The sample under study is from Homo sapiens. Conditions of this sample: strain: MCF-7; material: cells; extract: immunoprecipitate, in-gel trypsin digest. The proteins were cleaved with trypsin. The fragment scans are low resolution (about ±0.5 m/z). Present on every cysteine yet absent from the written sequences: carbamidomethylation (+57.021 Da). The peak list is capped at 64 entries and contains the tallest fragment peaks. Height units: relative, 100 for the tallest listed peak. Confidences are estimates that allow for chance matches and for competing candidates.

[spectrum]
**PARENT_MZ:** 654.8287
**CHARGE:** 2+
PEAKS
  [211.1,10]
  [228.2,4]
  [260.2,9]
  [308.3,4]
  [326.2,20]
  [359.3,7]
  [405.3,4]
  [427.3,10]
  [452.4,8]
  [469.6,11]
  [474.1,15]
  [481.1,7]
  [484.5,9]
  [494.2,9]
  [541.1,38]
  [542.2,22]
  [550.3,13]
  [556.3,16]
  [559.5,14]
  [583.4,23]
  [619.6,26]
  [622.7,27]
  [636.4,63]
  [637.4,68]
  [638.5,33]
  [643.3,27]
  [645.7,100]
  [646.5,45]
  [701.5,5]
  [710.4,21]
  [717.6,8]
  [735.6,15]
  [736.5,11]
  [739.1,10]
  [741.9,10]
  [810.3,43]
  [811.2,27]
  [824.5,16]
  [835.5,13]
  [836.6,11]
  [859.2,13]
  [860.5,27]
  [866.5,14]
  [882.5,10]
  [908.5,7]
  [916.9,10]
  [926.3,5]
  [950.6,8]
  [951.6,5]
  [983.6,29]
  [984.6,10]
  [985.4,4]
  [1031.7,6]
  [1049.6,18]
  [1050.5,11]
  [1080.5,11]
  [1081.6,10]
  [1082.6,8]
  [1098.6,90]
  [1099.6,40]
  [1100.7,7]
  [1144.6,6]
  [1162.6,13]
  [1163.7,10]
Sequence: (+26)-ALDTM(ox)NFDVIK (prob. 75%)
Neutral mass: 1307.643 Da
Fragment matches: 260.2 is y2+, 359.3 is y3+, 474.1 is y4+, 735.6 is y6+, 882.5 is y7+, 983.6 is y8+, 1098.6 is y9+, 211.1 is b2+, 326.2 is b3+, 427.3 is b4+, 835.5 is b7+, 950.6 is b8+, 1049.6 is b9+, 1162.6 is b10+, 1080.5 is y9-H2O+, 308.3 is b3-H2O+, 556.3 is b5-H2O+, 1031.7 is b9-H2O+, 1144.6 is b10-H2O+, 645.7 is precursor-H2O++, 951.6 is b8+ M+1, 984.6 is y8+ M+1, 1050.5 is b9+ M+1, 1081.6 is y9-H2O+ M+1, 1099.6 is y9+ M+1, 1163.7 is b10+ M+1